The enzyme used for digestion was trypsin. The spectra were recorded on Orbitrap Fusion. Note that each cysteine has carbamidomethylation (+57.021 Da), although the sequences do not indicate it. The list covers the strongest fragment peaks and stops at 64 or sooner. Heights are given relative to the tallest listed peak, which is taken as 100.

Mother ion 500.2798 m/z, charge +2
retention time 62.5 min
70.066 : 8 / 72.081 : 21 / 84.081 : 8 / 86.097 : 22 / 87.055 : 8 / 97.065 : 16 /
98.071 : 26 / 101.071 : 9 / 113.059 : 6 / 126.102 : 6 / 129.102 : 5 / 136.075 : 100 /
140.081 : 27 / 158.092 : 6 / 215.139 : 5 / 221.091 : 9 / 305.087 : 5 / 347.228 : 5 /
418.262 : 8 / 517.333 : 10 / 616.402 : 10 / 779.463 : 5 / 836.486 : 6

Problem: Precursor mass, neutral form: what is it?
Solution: Take the m/z, subtract 1.00728, multiply what remains by 2, and you get 998.545 Da.

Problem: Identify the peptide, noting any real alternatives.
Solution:
1. YGYVVAVTK, 99%

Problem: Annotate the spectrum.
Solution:
72.081	immonium V
84.081	immonium K-NH3
129.102	y1-H2O+
136.075	immonium Y
221.091	b2+
347.228	y3+
418.262	y4+
517.333	y5+
616.402	y6+
779.463	y7+
836.486	y8+